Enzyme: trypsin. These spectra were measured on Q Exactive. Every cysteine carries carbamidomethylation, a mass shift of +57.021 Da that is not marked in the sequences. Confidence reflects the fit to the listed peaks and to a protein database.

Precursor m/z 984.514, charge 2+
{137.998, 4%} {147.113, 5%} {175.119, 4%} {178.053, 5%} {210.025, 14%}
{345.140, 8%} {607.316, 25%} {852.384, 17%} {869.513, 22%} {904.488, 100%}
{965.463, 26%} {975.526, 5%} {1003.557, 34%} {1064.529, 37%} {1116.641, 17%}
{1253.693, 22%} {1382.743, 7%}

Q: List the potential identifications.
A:
  SEQLQEHLVPSIPTFSR 99%

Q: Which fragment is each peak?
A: 175.119 (y_1), 345.140 (b_3), 607.316 (y_5), 852.384 (b_7), 904.488 (y_8), 965.463 (b_8), 1003.557 (y_9), 1064.529 (b_9), 1116.641 (y_10), 1253.693 (y_11), 1382.743 (y_12)

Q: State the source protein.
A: PvdN (pvdN, G3XCY5), residues 279 to 295.